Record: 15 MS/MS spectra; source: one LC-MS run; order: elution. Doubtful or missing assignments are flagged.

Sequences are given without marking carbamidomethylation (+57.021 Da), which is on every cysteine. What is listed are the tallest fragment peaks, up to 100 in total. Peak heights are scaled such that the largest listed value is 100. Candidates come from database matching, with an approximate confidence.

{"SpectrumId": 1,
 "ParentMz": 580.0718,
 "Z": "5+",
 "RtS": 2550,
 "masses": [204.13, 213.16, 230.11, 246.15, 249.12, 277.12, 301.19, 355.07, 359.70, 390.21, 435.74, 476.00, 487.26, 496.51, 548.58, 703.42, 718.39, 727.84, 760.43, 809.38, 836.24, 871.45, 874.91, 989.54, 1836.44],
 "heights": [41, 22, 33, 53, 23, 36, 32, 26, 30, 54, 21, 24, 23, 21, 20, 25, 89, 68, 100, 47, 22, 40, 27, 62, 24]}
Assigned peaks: 213.16 -> b2; 727.84 -> y14 2+; 809.38 -> y15 2+; 871.45 -> b8; 874.91 -> y16 2+
Possible identities:
* LVDSNTQIFEMYGSHGHGKDSGKEMK with an M+1 precursor (tentative, 60%)
* something else (tentative, 40%)

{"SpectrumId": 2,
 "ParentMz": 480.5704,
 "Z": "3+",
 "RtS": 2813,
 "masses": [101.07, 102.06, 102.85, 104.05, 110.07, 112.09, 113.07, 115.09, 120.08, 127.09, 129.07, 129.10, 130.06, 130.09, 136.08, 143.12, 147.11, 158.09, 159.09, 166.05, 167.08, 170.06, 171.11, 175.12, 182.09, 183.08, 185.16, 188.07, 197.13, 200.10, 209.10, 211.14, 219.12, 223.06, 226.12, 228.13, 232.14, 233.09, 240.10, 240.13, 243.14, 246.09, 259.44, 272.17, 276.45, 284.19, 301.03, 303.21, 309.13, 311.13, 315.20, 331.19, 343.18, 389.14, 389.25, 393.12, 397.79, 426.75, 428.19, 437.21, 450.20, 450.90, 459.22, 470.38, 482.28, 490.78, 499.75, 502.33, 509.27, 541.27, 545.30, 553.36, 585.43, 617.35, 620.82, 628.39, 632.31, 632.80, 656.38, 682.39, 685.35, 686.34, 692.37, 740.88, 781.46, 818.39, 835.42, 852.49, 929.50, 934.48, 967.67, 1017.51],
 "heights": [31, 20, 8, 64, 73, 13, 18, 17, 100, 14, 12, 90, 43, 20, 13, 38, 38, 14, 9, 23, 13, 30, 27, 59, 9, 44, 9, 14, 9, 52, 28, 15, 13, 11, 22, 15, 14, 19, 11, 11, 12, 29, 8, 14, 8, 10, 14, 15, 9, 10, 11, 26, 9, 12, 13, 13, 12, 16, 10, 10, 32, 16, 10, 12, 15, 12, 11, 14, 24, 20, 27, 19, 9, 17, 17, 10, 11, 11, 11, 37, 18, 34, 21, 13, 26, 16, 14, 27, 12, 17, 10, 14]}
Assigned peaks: 104.05 -> immonium M; 129.10 -> y1-H2O; 130.09 -> y1-NH3; 143.12 -> a2; 147.11 -> y1; 159.09 -> immonium W; 171.11 -> b2; 228.13 -> b3; 389.25 -> y3; 502.33 -> y4; 509.27 -> y8-CH4SO 2+; 541.27 -> y8 2+; 617.35 -> y5; 818.39 -> y6-NH3; 835.42 -> y6; 934.48 -> y7
Possible identities:
* LGGMM(ox)VW(diox)DLNKK (fair, 70%)
* LGGM(ox)MVW(diox)DLNKK (speculative, 5%)
* something else (speculative, 25%)

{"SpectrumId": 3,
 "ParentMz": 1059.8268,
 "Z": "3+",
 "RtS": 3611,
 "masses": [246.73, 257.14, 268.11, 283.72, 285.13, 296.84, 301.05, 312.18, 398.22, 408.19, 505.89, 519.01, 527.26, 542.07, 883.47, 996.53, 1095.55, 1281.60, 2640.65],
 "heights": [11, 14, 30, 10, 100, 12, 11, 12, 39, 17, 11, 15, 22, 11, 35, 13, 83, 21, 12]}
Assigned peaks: 257.14 -> a2; 285.13 -> b2; 312.18 -> y2; 398.22 -> b3; 527.26 -> b4; 883.47 -> y8; 1095.55 -> y10; 1281.60 -> y12
Possible identities:
* FHLEPM(ox)ETPVCHMAVVADPDGNSVTIHR with an M+2 precursor (tentative, 45%)
* FHLEPMETPVCHM(ox)AVVADPDGNSVTIHR with an M+2 precursor (tentative, 40%)

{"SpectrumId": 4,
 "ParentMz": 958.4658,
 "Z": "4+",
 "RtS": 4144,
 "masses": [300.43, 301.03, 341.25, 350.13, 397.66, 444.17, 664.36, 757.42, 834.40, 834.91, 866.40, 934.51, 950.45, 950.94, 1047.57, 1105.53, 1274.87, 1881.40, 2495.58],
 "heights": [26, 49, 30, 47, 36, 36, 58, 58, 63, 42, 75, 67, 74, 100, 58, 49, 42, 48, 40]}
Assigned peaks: 341.25 -> b3; 350.13 -> internal YGE; 444.17 -> internal GEQE; 664.36 -> y6; 834.40 -> y16-CH4SO 2+; 866.40 -> y16 2+; 934.51 -> b10; 950.45 -> y18 2+; 950.94 -> y18 2+ 13C; 1047.57 -> b11
Possible identities:
* KVIFSSSGGAIYGEQEIYPAPESHATNPM(ox)SPYGISK with an M+2 precursor (tentative, 60%)
* something else (tentative, 40%)

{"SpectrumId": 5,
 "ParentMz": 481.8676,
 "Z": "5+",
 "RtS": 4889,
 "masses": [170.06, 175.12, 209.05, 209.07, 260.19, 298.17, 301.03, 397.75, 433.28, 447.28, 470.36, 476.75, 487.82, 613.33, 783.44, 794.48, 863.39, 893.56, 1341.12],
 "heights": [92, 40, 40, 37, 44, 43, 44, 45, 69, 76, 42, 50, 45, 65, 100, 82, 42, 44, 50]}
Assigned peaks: 260.19 -> y2; 298.17 -> y5-H2O 2+; 397.75 -> b7 2+; 447.28 -> b8 2+; 476.75 -> y8-NH3 2+; 487.82 -> b9-H2O 2+; 613.33 -> y5; 783.44 -> y7; 794.48 -> b7; 893.56 -> b8
Possible identities:
* EKRPAVIVVQEWWGLTDHIK with an M+1 precursor (good, 85%)
* something else (speculative, 15%)

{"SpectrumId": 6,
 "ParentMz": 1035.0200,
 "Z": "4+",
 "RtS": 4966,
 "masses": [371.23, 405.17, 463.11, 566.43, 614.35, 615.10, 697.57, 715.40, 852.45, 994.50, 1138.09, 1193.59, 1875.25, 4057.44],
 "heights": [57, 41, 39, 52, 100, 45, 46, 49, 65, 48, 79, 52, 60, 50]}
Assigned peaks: 371.23 -> b3; 614.35 -> y6; 715.40 -> y7; 852.45 -> y8; 1138.09 -> y23 2+
Possible identities:
* LKEQGYALTAFYDSHHPAALSLASELQ(deam)AQAAHTPAEVAK with an M+1 precursor (speculative, 20%)
* LKEQGYALTAFYDSHHPAALSLASELQAQ(deam)AAHTPAEVAK with an M+1 precursor (speculative, 20%)
* LKEQGYALTAFYDSHHPAALSLASELQAQAAHTPAEVAK with an M+2 precursor (speculative, 10%)
* LKEQ(deam)GYALTAFYDSHHPAALSLASELQAQAAHTPAEVAK with an M+1 precursor (speculative, 5%)
* something else (tentative, 45%)

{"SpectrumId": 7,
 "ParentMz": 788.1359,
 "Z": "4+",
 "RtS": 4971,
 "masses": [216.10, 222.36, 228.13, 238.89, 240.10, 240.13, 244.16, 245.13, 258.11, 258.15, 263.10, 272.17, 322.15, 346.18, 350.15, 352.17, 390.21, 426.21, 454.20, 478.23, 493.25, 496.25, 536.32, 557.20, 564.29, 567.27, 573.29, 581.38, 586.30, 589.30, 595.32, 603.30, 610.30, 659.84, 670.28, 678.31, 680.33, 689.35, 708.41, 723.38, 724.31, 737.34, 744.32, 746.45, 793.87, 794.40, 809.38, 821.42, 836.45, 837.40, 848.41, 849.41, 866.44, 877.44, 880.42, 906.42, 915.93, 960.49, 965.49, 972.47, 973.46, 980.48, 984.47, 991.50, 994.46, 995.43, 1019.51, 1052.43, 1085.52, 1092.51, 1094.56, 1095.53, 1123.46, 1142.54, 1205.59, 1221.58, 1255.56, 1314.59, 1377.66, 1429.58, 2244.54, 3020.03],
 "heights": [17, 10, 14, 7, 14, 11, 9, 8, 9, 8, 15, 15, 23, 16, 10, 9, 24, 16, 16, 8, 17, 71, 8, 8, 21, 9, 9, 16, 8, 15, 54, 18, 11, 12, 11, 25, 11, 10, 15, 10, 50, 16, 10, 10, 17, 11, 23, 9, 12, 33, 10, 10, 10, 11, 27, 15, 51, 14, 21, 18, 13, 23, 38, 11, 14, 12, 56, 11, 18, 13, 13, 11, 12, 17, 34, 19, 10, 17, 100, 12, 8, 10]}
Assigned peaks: 216.10 -> internal AGS; 228.13 -> b3; 240.10 -> internal EQ-H2O; 258.11 -> internal EQ; 478.23 -> y4-H2O; 496.25 -> y4; 595.32 -> y5; 603.30 -> b11 2+; 659.84 -> b12 2+; 680.33 -> b7; 689.35 -> y12 2+; 708.41 -> y6; 809.38 -> b8; 836.45 -> y7; 877.44 -> b17-H2O 2+; 880.42 -> y16 2+; 906.42 -> b9; 915.93 -> y17 2+; 965.49 -> y8; 972.47 -> y18 2+; 1019.51 -> b10; 1092.51 -> b21 2+; 1094.56 -> y9; 1205.59 -> b11; 1377.66 -> y12
Possible identities:
* GLGLSDHEPLWLAGSTHPGEEEQLVSAYR with an M+1 precursor (firm, 99%)

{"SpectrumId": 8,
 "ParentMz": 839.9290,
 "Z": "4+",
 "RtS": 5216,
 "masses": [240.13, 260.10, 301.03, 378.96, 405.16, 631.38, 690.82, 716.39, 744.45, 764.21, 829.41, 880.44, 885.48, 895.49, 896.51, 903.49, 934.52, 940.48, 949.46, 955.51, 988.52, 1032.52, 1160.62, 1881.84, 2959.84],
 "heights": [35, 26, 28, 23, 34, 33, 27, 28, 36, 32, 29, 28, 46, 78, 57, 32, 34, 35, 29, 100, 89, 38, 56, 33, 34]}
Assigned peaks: 240.13 -> b3-H2O; 631.38 -> y5; 744.45 -> y6; 949.46 -> b17 2+; 988.52 -> y8; 1032.52 -> b9; 1160.62 -> b10
Possible identities:
* GSLPYRNPFKPGYYGEANNKIDELETLIR with an M+2 precursor (speculative, 35%)
* GSLPYRNPFKPGYYGEANN(deam)KIDELETLIR with an M+1 precursor (speculative, 15%)
* GSLPYRNPFKPGYYGEAN(deam)NKIDELETLIR with an M+1 precursor (speculative, 10%)
* something else (tentative, 40%)

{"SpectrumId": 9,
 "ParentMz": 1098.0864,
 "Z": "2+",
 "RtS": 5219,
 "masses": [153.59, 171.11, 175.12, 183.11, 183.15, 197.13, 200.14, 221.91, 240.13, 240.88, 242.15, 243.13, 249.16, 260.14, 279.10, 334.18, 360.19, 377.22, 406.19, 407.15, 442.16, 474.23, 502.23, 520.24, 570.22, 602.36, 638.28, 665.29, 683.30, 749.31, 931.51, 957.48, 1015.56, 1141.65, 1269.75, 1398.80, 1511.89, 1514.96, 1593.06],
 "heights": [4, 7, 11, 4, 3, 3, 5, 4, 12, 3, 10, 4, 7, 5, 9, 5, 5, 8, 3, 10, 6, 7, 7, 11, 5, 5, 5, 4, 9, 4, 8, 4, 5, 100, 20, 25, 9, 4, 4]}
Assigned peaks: 171.11 -> b2; 175.12 -> y1; 242.15 -> b3; 243.13 -> internal IE; 279.10 -> internal YD; 406.19 -> internal YIE; 407.15 -> internal GAYD; 442.16 -> internal YDY; 502.23 -> b5-H2O; 520.24 -> b5; 602.36 -> y5; 665.29 -> b6-H2O; 683.30 -> b6; 931.51 -> y8; 1141.65 -> y10; 1269.75 -> y11; 1398.80 -> y12; 1511.89 -> y13
Possible identities:
* LGAYDYIEKPLSLENVTLR with an M+1 precursor (firm, 99%)

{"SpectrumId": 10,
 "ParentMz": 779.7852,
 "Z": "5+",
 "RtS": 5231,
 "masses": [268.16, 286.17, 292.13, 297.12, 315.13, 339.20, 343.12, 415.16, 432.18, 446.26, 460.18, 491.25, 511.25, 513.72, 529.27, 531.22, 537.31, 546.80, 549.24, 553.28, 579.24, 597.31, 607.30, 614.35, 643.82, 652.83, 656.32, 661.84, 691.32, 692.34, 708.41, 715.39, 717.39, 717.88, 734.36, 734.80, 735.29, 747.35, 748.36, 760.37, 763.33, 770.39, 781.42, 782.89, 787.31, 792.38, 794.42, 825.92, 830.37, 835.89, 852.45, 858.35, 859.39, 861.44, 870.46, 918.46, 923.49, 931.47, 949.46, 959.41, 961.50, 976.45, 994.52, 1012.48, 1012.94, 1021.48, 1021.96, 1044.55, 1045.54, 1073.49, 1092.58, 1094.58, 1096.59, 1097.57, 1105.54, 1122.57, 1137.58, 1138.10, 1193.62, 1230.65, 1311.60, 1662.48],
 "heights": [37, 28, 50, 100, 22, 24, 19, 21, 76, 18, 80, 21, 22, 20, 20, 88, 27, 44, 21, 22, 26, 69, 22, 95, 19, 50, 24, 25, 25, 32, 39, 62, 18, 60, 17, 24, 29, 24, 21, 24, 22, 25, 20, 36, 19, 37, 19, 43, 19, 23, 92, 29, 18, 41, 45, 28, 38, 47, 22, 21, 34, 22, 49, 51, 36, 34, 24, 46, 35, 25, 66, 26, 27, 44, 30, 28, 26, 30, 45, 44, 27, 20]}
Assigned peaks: 268.16 -> internal ALT-H2O; 286.17 -> internal ALT; 292.13 -> internal GYA; 297.12 -> b3-H2O; 315.13 -> b3; 446.26 -> y4; 460.18 -> b4-H2O; 531.22 -> b5-H2O; 549.24 -> b5; 553.28 -> y11-NH3 2+; 597.31 -> y12 2+; 614.35 -> y6; 652.83 -> y13-NH3 2+; 715.39 -> y7; 717.88 -> y14 2+; 825.92 -> y16 2+; 852.45 -> y8; 859.39 -> b15 2+; 861.44 -> y17 2+; 923.49 -> y9; 961.50 -> y19 2+; 994.52 -> y10; 1021.48 -> b19-H2O 2+; 1021.96 -> b19-NH3 2+; 1044.55 -> y21-H2O 2+; 1105.54 -> y11-NH3; 1122.57 -> y11; 1137.58 -> y23 2+; 1193.62 -> y12
Possible identities:
* EQGYALTAFYDSHHPAALSLASELQAQAAHTPAEVAK with an M+1 precursor (good, 90%)

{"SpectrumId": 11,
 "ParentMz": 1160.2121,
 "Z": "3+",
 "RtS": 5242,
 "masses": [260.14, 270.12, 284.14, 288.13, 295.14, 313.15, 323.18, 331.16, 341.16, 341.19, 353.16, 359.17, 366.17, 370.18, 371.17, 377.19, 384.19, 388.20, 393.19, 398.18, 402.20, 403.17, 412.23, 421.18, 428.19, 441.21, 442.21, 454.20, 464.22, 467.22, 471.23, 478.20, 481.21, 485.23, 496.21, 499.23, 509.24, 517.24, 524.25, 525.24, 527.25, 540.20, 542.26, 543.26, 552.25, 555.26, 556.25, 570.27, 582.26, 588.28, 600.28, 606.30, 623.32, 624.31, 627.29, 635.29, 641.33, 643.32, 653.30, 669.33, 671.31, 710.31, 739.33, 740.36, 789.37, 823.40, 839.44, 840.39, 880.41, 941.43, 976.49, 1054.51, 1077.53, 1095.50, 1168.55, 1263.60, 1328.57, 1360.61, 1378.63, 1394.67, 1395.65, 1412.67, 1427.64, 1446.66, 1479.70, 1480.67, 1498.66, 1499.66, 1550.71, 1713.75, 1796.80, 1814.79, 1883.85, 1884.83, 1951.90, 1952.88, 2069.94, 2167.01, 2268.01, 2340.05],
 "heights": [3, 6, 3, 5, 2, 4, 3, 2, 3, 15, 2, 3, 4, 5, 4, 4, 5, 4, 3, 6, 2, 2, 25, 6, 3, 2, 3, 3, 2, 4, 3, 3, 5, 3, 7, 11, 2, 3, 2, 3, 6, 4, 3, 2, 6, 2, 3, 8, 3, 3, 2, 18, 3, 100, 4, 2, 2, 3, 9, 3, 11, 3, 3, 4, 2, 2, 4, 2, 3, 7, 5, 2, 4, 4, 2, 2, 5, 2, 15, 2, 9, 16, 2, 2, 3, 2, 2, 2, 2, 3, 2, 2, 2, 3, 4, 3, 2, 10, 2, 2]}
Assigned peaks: 260.14 -> internal TW-CO; 270.12 -> internal TW-H2O; 284.14 -> internal PW; 288.13 -> internal TW; 323.18 -> y3-H2O; 341.16 -> internal WTA-H2O; 341.19 -> y3; 353.16 -> internal PWS-H2O; 359.17 -> internal WTA; 371.17 -> internal PWS; 398.18 -> b4-H2O; 412.23 -> y4; 421.18 -> internal PN(deam)AH; 428.19 -> internal PWSG; 478.20 -> internal PN(deam)AHG; 499.23 -> b5-H2O; 517.24 -> b5; 527.25 -> y5; 556.25 -> internal PWSGAG; 570.27 -> b6-H2O; 588.28 -> b6; 624.31 -> y6; 671.31 -> b7-H2O; 739.33 -> y7; 840.39 -> y8; 941.43 -> y9; 1054.51 -> y10; 1168.55 -> y11; 1394.67 -> y13-H2O; 1395.65 -> y27 2+; 1412.67 -> y13; 1713.75 -> y16; 1796.80 -> y17-H2O; 1814.79 -> y17; 1951.90 -> b20
Possible identities:
* AGTWTATPWSGAGLAVHTGEDPFNITTDPN(deam)AHGK (tentative, 45%)
* AGTWTATPWSGAGIAVHTGEDPFNITTDPN(deam)AHGK (tentative, 45%)

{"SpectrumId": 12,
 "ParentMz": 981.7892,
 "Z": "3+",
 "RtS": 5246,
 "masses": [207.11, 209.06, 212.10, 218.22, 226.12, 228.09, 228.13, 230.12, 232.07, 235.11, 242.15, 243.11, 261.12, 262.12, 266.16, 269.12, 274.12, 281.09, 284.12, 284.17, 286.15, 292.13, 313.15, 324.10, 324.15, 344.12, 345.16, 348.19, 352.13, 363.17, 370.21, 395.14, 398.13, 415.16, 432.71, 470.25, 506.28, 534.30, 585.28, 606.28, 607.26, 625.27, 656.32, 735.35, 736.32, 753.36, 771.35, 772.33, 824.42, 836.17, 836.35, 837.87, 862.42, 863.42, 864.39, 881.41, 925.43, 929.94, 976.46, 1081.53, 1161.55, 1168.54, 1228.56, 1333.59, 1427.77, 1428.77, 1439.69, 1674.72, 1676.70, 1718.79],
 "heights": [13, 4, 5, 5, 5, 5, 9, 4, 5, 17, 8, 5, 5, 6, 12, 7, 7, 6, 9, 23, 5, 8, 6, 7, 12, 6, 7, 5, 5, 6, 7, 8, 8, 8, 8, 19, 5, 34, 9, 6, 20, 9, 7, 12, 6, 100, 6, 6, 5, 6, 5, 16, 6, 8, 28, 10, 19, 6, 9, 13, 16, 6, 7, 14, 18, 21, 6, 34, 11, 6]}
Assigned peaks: 207.11 -> a2; 235.11 -> b2; 606.28 -> y4; 837.87 -> y14 2+; 925.43 -> y7; 1161.55 -> y9; 1168.54 -> b12; 1333.59 -> y11; 1674.72 -> y14
Possible identities:
* YAVGAALGAACYVPEDGDHVGYVMWNR with an M+2 precursor (good, 90%)

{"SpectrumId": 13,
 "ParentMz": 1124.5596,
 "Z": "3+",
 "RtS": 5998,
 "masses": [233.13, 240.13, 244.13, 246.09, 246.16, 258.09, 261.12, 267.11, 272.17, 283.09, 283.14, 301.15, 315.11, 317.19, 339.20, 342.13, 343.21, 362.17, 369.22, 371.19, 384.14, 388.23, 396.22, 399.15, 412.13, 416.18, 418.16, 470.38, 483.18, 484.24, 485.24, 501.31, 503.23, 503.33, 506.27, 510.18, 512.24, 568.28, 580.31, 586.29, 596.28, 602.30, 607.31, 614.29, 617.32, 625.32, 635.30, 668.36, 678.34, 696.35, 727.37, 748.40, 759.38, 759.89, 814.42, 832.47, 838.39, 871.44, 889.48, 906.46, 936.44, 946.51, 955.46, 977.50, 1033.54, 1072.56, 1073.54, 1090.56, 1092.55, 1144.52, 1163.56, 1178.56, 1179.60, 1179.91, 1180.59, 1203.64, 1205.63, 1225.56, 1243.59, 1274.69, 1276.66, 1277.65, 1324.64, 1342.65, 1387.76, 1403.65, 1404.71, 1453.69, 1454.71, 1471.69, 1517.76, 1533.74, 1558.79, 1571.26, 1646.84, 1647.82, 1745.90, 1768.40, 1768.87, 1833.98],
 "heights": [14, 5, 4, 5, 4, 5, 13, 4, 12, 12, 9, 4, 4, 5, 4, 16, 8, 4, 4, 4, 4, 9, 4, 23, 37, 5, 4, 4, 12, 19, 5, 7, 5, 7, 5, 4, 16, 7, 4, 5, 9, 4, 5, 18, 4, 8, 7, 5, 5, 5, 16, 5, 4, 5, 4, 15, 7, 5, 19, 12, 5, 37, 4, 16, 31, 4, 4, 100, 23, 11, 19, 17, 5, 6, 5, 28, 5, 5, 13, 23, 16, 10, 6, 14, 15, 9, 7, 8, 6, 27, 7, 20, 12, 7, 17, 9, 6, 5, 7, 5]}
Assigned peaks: 233.13 -> internal PY-CO; 246.16 -> y2; 261.12 -> internal PY; 267.11 -> b2; 317.19 -> y3; 342.13 -> internal PED; 388.23 -> y4; 399.15 -> internal PEDG; 501.31 -> y5; 512.24 -> internal PEDGI; 586.29 -> a5; 596.28 -> b5-H2O; 614.29 -> b5; 625.32 -> internal PEDGIL; 727.37 -> b6; 814.42 -> b7; 832.47 -> y8; 889.48 -> y9; 946.51 -> y10; 1033.54 -> y11; 1072.56 -> y12-H2O; 1073.54 -> y12-NH3; 1090.56 -> y12; 1144.52 -> b11; 1203.64 -> y13; 1243.59 -> b12; 1274.69 -> y14; 1324.64 -> b13-H2O; 1342.65 -> b13; 1387.76 -> y15; 1453.69 -> b14-H2O; 1471.69 -> b14
Possible identities:
* EHSFIISGTGDVVEPEDGILAIGSGGPYALAAAR with an M+2 precursor (good, 90%)

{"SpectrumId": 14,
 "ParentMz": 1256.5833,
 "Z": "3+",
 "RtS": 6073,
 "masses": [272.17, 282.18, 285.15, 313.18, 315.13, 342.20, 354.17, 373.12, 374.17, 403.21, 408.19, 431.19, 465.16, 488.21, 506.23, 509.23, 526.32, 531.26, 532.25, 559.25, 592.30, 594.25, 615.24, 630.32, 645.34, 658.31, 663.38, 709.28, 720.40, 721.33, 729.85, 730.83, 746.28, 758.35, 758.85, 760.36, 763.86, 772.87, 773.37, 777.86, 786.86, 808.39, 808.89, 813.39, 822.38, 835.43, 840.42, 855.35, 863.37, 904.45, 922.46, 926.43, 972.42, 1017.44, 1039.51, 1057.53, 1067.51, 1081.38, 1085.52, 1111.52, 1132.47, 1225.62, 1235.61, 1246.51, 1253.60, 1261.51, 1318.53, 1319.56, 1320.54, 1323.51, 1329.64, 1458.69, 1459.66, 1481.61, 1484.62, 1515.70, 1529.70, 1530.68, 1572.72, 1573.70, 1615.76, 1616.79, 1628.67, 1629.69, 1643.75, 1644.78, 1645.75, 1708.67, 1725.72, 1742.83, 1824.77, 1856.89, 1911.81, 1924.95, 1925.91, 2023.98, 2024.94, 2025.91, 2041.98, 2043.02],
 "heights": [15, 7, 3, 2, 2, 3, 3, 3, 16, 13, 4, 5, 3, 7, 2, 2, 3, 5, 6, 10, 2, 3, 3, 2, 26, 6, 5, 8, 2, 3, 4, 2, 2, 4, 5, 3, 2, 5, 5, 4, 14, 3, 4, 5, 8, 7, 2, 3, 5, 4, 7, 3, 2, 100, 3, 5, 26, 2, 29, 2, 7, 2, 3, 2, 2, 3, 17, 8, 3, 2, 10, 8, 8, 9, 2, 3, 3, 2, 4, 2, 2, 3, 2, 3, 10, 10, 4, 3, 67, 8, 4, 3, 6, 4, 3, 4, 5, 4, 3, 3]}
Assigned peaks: 272.17 -> y2; 285.15 -> internal GGAV; 315.13 -> internal EGGA; 342.20 -> b3; 373.12 -> internal DPC; 374.17 -> internal PFE; 403.21 -> y3; 408.19 -> internal YPF; 431.19 -> internal PFEG; 465.16 -> internal YGED; 488.21 -> internal PFEGG; 509.23 -> y8 2+; 526.32 -> b5; 532.25 -> y4; 559.25 -> internal PFEGGA; 594.25 -> internal PFYGE; 615.24 -> internal PCDLE; 645.34 -> y5; 663.38 -> b6; 709.28 -> internal PFYGED; 720.40 -> b7; 729.85 -> b13 2+; 746.28 -> internal PCDLEM; 758.35 -> b14 2+; 758.85 -> b14 2+ 13C; 760.36 -> y6; 777.86 -> b15-H2O 2+; 786.86 -> b15 2+; 813.39 -> b16-H2O 2+; 822.38 -> b16 2+; 835.43 -> b8; 863.37 -> y14 2+; 904.45 -> b9-H2O; 922.46 -> b9; 1017.44 -> y8; 1057.53 -> a10; 1067.51 -> b10-H2O; 1085.52 -> b10; 1132.47 -> y9; 1253.60 -> b24 2+; 1261.51 -> y10; 1318.53 -> y11; 1329.64 -> b12; 1458.69 -> b13; 1481.61 -> y12; 1515.70 -> b14; 1572.72 -> b15; 1615.76 -> a16; 1628.67 -> y13; 1643.75 -> b16; 1708.67 -> y14-NH3; 1725.72 -> y14; 1742.83 -> b17; 1824.77 -> y15; 1911.81 -> y16; 1924.95 -> b19-H2O; 2023.98 -> b20-H2O
Possible identities:
* IVELAHGDSYPFEGGAVISVPFYGEDPCDLEMPR with an M+1 precursor (firm, 99%)

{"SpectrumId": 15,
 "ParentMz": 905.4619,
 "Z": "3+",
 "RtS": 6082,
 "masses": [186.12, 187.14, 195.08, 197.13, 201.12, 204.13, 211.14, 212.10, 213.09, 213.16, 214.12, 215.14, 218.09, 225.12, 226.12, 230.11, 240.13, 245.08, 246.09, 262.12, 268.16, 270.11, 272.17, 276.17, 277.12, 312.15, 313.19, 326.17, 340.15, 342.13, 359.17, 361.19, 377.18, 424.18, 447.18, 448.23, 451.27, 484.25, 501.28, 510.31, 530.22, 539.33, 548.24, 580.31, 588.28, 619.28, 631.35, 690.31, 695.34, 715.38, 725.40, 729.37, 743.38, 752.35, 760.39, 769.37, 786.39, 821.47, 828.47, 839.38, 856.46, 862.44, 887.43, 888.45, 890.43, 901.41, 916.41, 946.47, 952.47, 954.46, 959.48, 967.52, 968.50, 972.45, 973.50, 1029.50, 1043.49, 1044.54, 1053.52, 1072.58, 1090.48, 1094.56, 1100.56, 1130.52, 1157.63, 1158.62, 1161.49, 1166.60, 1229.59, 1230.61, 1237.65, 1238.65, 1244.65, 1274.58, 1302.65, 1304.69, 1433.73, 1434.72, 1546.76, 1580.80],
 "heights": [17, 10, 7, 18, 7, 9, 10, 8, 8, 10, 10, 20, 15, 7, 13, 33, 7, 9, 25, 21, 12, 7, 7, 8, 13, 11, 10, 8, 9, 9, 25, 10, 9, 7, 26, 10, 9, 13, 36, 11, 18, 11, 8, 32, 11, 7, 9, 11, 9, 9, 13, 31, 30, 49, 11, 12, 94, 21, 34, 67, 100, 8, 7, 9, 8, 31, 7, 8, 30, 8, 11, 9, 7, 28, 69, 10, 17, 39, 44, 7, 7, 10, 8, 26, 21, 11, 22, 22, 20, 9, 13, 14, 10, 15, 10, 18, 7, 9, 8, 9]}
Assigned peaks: 447.18 -> internal PSFD; 451.27 -> y3; 484.25 -> internal WIPS; 548.24 -> internal PSFDT; 580.31 -> y4; 695.34 -> y5; 743.38 -> b6; 752.35 -> y6; 828.47 -> a7; 839.38 -> y7; 856.46 -> b7; 952.47 -> y8; 1053.52 -> y9; 1166.60 -> y10; 1237.65 -> y11; 1238.65 -> y11 13C; 1302.65 -> b11
Possible identities:
* TRGELWIPSFDTAALTLSGDEYLR with an M+3 precursor (firm, 99%)

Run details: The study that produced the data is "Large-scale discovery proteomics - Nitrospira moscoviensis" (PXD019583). The sample derives from Nitrospira moscoviensis. Recorded for this sample: run type: fraction series; strain: M-1; genome: NZ_CP011801.1; material: cells; medium: NOB mineral salts medium with nitrite; setting: membrane bioreactor, steady state; extract: soluble protein fraction, high pH reversed-phase fractionated; fraction: high pH fraction 6. Protein digestion was performed with trypsin. The instrument was Q Exactive.